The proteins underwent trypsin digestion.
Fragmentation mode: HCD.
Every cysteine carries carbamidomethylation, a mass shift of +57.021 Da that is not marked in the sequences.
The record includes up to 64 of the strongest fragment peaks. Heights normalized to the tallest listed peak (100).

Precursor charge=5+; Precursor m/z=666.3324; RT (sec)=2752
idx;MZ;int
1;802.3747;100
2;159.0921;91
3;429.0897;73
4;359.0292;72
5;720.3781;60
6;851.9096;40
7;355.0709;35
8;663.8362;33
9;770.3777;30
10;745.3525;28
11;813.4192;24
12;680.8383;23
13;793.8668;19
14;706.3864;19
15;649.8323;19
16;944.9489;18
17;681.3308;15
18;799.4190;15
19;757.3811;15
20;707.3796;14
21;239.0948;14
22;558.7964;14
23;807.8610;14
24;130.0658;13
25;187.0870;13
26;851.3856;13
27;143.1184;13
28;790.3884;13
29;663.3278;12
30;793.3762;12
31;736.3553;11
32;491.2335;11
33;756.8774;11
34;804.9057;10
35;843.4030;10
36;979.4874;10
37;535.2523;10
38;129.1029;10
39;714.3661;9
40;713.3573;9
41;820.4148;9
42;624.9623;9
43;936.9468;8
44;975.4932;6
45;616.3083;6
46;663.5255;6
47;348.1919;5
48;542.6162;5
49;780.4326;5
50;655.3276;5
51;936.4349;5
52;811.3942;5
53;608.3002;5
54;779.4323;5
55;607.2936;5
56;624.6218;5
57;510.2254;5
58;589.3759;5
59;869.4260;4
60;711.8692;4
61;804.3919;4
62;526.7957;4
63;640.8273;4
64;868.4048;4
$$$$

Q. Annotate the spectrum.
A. 510.2254 y4, 558.7964 y9²⁺, 616.3083 y10²⁺ +D, 680.8383 y11²⁺ +E, 745.3525 y12²⁺ +E, 802.3747 y13²⁺ +N, 535.2523 y13³⁺, 851.9096 y14²⁺ +V, 944.9489 y15²⁺ +W, 608.3002 b5, 851.3856 b7 +NE, 979.4874 b8 +K, 607.2936 b10²⁺ +SF, 663.8362 b11²⁺ +L, 720.3781 b12²⁺ +I, 813.4192 b13²⁺ +W, 542.6162 b13³⁺, 869.4260 b21³⁺, 129.1029 y1-H2O, 526.7957 y9-CH4SO²⁺, 713.3573 y12-CH4SO²⁺, 736.3553 y12-H2O²⁺, 770.3777 y13-CH4SO²⁺, 793.3762 y13-H2O²⁺, 793.8668 y13-NH3²⁺, 843.4030 y14-NH3²⁺, 936.4349 y15-NH3²⁺, 655.3276 b11-NH3²⁺, 711.8692 b12-NH3²⁺, 804.9057 b13-NH3²⁺, 975.4932 b16-H2O²⁺, 143.1184 a2, 348.1919 int(SFL), 159.0921 immonium W

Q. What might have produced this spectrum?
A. GIWHNNEKSFLIWVNEEDHTRVISM[Oxidation]EK
Estimated confidence: 99%

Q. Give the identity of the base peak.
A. The ion y13²⁺ gives the peak at m/z 802.3747; it corresponds to the last 13 residues (NEEDHTRVISMEK), charge 2+.